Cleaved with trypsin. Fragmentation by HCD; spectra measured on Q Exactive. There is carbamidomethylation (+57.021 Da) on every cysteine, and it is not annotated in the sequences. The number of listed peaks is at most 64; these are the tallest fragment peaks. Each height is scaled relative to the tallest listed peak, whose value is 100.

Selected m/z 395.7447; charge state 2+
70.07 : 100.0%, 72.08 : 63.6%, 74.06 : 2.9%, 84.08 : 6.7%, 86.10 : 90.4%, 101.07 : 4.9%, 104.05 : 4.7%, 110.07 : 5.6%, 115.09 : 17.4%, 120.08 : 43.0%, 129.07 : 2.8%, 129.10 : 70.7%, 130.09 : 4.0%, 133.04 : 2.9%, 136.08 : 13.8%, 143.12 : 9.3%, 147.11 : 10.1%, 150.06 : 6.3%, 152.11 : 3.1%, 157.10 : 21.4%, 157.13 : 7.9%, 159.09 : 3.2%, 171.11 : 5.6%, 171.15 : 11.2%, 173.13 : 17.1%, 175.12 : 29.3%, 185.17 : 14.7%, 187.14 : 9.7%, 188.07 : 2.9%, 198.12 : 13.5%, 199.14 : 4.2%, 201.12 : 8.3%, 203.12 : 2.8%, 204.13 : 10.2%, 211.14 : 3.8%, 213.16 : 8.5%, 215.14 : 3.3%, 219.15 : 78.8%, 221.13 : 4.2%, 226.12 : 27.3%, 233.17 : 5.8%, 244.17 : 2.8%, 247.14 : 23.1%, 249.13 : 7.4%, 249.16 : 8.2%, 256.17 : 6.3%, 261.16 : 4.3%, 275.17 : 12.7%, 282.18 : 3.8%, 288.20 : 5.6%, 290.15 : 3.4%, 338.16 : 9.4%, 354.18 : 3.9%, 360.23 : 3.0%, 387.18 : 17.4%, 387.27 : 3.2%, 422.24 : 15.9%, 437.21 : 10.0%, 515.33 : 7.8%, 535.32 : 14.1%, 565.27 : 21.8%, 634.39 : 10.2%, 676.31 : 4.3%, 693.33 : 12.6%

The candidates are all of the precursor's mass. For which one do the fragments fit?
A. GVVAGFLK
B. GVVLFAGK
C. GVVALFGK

Candidate B: GVVLFAGK. Matched b and y ions by option: 5 for A, 8 for B and 6 for C.

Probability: 0.99
Peak labels: immonium V = 72.08, immonium K-NH3 = 84.08, immonium L/I = 86.10, immonium F = 120.08, a2 = 129.10, y1-NH3 = 130.09, y1 = 147.11, b2 = 157.10, y2 = 204.13, b3 = 256.17, y3 = 275.17, internal VLF = 360.23, y4 = 422.24, y5 = 535.32, y6 = 634.39